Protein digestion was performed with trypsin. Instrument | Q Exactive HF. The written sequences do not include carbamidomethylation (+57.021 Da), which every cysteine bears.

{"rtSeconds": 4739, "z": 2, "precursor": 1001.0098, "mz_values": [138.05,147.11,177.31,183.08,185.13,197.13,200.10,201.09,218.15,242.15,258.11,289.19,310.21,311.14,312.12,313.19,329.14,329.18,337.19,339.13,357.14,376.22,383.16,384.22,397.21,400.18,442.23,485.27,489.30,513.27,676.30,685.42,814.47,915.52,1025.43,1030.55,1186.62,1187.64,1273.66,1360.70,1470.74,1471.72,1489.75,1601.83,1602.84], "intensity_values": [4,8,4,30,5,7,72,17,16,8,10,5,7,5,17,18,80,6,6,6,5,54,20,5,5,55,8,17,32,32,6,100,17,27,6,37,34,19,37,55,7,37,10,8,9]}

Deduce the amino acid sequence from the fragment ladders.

Precursor m/z = 1001.0098, charge = 2+, neutral mass = 2000.005 Da.

y ions in order from the C-terminus, measured from water plus a proton (19.018):
y1 147.11: +128.09 = K
y2 218.15: +71.04 = A
y3 289.19: +71.04 = A
y4 376.22: +87.03 = S
y5 489.30: +113.08 = L/I
y7 685.42: +196.12 = a gap consistent with P + V
y8 814.47: +129.05 = E
y9 915.52: +101.05 = T
y10 1030.55: +115.03 = D
y ion 1273.66: +243.11 = a gap consistent with D + K, or G + W
y ion 1360.70: +87.04 = S
y ion 1601.83: +241.13 = a gap consistent with L/I + Q
MH+ minus the last y ion: 399.18 = an unresolved gap

b-ion ladder, read starting at the N-terminus, from a single proton (1.007):
b2 200.10: +199.09 = a gap consistent with A + Q
b3 329.14: +129.04 = E
b4 400.18: +71.04 = A
b5 513.27: +113.09 = L/I

Given the precursor mass, the b ion at 513.27 and the y ion at 1360.70 break bonds that are 128.05 apart: Q

Combined: (199.09 Da)EALQS(243.11 Da)DTE(196.12 Da)LSAAK. These steps give only the mass of each gap. L = Leu or Ile.

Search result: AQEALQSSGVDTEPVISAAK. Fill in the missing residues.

The gap of 199.09 is AQ, calculated 199.096.
The gap of 243.11 is SGV, calculated 243.122.
The gap of 196.12 is PV, calculated 196.121.
The peptide's calculated mass is 2000.006 Da.

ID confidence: 99%
Peaks accounted for:
mz,ion
147.11,y1
183.08,b2-17
185.13,internal AL
197.13,internal PV
200.10,b2
201.09,internal EA
218.15,y2
242.15,internal LQ
258.11,internal QE
289.19,y3
310.21,internal PVI
311.14,b3-18
312.12,b3-17
313.19,internal ALQ
329.14,b3
329.18,internal LQS
376.22,y4
383.16,b4-17
400.18,b4
442.23,internal QEAL
485.27,a5
489.30,y5
513.27,b5
685.42,y7
814.47,y8
915.52,y9
1030.55,y10
1186.62,y12
1273.66,y13
1360.70,y14
1470.74,y15-18
1471.72,y15-17
1601.83,y16
1602.84,y16 isotope